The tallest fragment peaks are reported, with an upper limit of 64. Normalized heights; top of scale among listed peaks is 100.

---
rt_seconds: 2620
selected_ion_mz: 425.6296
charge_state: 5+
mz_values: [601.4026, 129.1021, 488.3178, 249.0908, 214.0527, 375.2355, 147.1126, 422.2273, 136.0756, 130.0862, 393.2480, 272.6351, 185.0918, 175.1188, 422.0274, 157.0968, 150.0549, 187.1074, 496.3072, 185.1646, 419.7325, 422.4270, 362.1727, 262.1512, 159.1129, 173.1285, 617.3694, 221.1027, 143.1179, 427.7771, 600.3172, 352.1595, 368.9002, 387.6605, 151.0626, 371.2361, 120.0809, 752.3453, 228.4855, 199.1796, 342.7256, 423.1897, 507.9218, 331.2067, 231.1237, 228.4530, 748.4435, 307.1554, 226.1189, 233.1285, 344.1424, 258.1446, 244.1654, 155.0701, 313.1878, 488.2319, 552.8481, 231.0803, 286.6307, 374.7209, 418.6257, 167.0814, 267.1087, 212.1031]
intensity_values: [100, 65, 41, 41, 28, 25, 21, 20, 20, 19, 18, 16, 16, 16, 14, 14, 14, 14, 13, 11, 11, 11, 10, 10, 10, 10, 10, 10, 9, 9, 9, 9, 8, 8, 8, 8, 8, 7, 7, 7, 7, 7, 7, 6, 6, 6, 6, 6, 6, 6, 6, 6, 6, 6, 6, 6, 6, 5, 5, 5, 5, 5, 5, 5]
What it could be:
#1 EHSVHDSVELHLRVPLEK [strong]
Modifications: none; Calculated monoisotopic mass: 2123.1124 Da; Mass error: -0.3 ppm; Bond coverage: 7 of 17; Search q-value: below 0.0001; From protein: Sentrin-specific protease 1 (SENP1, Q9P0U3); Precursor neutral mass: 2123.112 Da; Residues the ladder does not order: E1-H2, S3-V8, R13-E17
Annotation: 147.1126 -> y1; 371.2361 -> y6^2; 427.7771 -> y7^2; 496.3072 -> y8^2; 331.2067 -> y8^3; 552.8481 -> y9^2; 368.9002 -> y9^3; 617.3694 -> y10^2; 267.1087 -> b2; 129.1021 -> y1-18; 130.0862 -> y1-17; 258.1446 -> y2-18; 286.6307 -> b5-18^2; 344.1424 -> b6-18^2; 387.6605 -> b7-18^2; 422.0274 -> precursor-18^5; 422.2273 -> precursor-17^5; 422.4270 -> precursor-17^5 iso1

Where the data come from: Taxon: Homo sapiens. Experimental condition: strain: HEK-293T; material: nuclear extract; extract: mNeonGreen-Trap immunoprecipitation. Cleaved with trypsin. Spectra from Orbitrap Exploris 480, fragmentation method HCD.